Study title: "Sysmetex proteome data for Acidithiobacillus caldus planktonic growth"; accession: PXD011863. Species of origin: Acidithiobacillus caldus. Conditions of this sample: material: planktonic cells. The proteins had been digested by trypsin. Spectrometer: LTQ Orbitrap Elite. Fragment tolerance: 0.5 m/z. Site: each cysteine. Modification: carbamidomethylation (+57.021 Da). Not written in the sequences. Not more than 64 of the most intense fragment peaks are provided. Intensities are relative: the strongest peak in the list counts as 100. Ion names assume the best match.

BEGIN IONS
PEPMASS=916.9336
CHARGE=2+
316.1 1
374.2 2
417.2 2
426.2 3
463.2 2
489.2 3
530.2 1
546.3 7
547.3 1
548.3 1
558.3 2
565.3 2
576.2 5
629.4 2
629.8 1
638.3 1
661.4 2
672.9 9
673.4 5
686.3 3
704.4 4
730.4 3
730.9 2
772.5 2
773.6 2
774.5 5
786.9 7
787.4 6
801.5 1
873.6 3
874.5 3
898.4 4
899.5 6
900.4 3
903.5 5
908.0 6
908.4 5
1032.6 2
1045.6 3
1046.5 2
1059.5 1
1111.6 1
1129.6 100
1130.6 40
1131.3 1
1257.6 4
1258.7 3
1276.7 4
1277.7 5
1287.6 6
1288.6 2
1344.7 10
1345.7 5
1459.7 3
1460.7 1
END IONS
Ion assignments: 417.2: y3, 546.3: y4, 661.4: y5, 774.5: y6, 903.5: y7, 1129.6: y9, 565.3: y9++, 1257.6: y10, 1344.7: y11, 672.9: y11++, 1459.7: y12, 730.4: y12++, 786.9: y13++, 489.2: b4, 576.2: b5, 704.4: b6, 801.5: b7, 1059.5: b9, 1287.6: b11, 1111.6: y9-H2O, 558.3: b5-H2O, 686.3: b6-H2O, 908.0: p-H2O++, 547.3: y4 isotope, 1130.6: y9 isotope, 1258.7: y10 isotope, 1288.6: b11 isotope, 1345.7: y11 isotope, 1460.7: y12 isotope
Hits:
  MEIDSKPEELDELER (confident, 99%)
PTMs: none
Calculated mass: 1831.8510 Da
Error: +0.9 ppm
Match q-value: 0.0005
Protein match: Chaperone protein ClpB (clpB, A0A1E7YLA4)
Location: 403-417
Species: Acidithiobacillus caldus
Order taken from the database: M1-E2, L13-R15